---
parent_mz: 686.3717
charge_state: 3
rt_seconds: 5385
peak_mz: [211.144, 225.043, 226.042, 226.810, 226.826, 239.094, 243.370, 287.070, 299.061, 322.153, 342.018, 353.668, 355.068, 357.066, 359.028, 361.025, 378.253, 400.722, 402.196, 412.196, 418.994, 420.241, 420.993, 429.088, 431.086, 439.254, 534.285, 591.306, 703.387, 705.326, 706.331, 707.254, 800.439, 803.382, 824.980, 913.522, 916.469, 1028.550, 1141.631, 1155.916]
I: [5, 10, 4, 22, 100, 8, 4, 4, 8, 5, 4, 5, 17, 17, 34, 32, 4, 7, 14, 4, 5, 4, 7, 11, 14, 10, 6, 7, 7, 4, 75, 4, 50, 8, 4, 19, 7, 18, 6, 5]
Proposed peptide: (tmtpro)-DNGDPLLDLPWQITR
Certainty: secure
Modifications: a TMTpro tag on the N-terminus
Precursor error: +0.9 ppm
Intensity explained: 39%
Bond coverage: 10 of 14
Residues the ladder does not order: W11-R15
What each peak is:
- 400.722: y_6++
- 412.196: int PWQ
- 420.241: b_1+
- 439.254: int DPLL
- 534.285: b_2+
- 591.306: b_3+
- 703.387: y_5+
- 706.331: b_4+
- 800.439: y_6+
- 803.382: b_5+
- 913.522: y_7+
- 916.469: b_6+
- 1028.550: y_8+
- 1141.631: y_9+

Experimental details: Enzymatic digestion was performed using trypsin. Spectrometer: Orbitrap Fusion Lumos.